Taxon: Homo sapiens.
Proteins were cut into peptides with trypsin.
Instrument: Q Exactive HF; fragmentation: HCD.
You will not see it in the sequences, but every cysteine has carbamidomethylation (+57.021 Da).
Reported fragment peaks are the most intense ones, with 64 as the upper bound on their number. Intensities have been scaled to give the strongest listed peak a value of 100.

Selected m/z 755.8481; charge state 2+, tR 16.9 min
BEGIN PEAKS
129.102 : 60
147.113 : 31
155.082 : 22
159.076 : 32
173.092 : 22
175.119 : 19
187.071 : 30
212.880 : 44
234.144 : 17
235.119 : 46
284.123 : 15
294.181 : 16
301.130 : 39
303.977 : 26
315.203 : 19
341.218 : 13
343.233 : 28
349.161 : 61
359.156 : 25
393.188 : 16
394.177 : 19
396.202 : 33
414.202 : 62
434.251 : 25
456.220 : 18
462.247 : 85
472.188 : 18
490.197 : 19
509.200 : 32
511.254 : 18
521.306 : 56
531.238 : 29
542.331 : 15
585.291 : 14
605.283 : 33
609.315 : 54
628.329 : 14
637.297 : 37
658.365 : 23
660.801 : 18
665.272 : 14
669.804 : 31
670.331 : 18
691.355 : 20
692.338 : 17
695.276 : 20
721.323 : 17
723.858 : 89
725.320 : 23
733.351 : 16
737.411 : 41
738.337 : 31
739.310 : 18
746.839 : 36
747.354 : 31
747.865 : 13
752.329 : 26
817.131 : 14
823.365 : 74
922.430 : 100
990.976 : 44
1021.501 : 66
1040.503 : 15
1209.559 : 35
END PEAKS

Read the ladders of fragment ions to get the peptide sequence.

The precursor's neutral mass is 1509.682 Da, given m/z 755.8481 and charge 2+.

Reading from the C-terminal end, the y series starts at water plus a proton (19.018):
y1 147.113: +128.095 = K
y2 234.144: +87.031 = S
y3 394.177: +160.033 = C(+57.02)
y4 509.200: +115.023 = a gap consistent with D
y5 637.297: +128.097 = K
y6 752.329: +115.032 = D
y7 823.365: +71.036 = A
y8 922.430: +99.065 = V
y9 1021.501: +99.071 = V
y11 1209.559: +188.058 = a gap (could be G + M, in either order)
End of the y ladder to MH+: 301.13 = a gap of unknown composition

Start at 1.007 (a proton) and follow the b series from the N-terminus:
b2 173.092: +172.085 = a gap (could be A + T, in either order)
b 359.156: +186.064 = a gap (could be W, or A + D, or E + G, in either order)
b 490.197: +131.041 = M

The complement of y 1209.559 lies 129.05 from b 173.092: E
The complement of y 1209.559 lies 57.02 from b 359.156: G

Result: [gap 172.085]EGMVVADK[gap 115.023]CSK, incomplete where a mass is shown.

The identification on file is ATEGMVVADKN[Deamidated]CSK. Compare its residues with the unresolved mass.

AT accounts for the 172.085 gap (calc. 172.085).
N[Deamidated] accounts for the 115.023 gap (calc. 115.027).
Whole peptide: calculated 1509.680 Da, measured 1509.682.

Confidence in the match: almost certain, 99%
Ions assigned: 129.10 y1-H2O, 147.11 y1, 155.08 b2-H2O, 173.09 b2, 234.14 y2, 284.12 b3-H2O, 359.16 b4, 394.18 y3, 472.19 b5-H2O, 490.20 b5, 509.20 y4, 511.25 y9(2+), 605.28 y11(2+), 637.30 y5, 660.80 y12-H2O(2+), 669.80 y12(2+), 670.33 b7-H2O, 746.84 precursor-H2O(2+), 752.33 y6, 823.37 y7, 922.43 y8, 1021.50 y9, 1209.56 y11